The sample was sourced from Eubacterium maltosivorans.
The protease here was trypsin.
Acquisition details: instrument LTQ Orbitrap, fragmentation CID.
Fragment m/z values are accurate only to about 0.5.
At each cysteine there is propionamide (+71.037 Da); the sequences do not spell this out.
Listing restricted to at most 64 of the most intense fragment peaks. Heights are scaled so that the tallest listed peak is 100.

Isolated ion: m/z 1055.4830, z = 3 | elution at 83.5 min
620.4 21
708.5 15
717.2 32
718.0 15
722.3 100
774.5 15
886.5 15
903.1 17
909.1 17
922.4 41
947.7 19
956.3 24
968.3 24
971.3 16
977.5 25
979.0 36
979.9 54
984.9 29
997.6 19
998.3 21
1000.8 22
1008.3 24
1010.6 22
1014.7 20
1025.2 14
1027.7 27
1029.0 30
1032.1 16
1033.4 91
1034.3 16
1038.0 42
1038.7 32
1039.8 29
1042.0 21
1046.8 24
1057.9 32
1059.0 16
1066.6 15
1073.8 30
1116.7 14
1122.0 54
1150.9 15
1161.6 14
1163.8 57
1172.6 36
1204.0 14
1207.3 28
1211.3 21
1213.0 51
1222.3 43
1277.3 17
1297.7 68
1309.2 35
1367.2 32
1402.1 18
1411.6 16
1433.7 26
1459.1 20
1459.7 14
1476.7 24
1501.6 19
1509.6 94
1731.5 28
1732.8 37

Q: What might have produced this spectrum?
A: LVMNLGYSHPVEM(+15.99)EDPEGVETVCDGQTK, confident

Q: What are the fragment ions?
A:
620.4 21 ?
708.5 15 ?
717.2 32 y13^2+
718.0 15 ?
722.3 100 y6
774.5 15 ?
886.5 15 ?
903.1 17 y24^3+
909.1 17 ?
922.4 41 y8
947.7 19 ?
956.3 24 ?
968.3 24 y17-H2O^2+
971.3 16 ?
977.5 25 y17^2+
979.0 36 ?
979.9 54 b17^2+
984.9 29 y26^3+
997.6 19 ?
998.3 21 ?
1000.8 22 ?
1008.3 24 b18^2+
1010.6 22 ?
1014.7 20 ?
1025.2 14 ?
1027.7 27 ?
1029.0 30 ?
1032.1 16 ?
1033.4 91 ?
1034.3 16 ?
1038.0 42 ?
1038.7 32 ?
1039.8 29 ?
1042.0 21 ?
1046.8 24 ?
1057.9 32 b19^2+
1059.0 16 ?
1066.6 15 ?
1073.8 30 ?
1116.7 14 ?
1122.0 54 b20^2+
1150.9 15 ?
1161.6 14 ?
1163.8 57 ?
1172.6 36 b21^2+
1204.0 14 ?
1207.3 28 y11
1211.3 21 b11
1213.0 51 b22-H2O^2+
1222.3 43 b22^2+
1277.3 17 ?
1297.7 68 y23^2+
1309.2 35 b23^2+
1367.2 32 ?
1402.1 18 y25-H2O^2+
1411.6 16 y25^2+
1433.7 26 y13
1459.1 20 b26^2+
1459.7 14 ?
1476.7 24 y26^2+
1501.6 19 ?
1509.6 94 b27^2+
1731.5 28 b15
1732.8 37 ?

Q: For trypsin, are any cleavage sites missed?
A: No site was missed.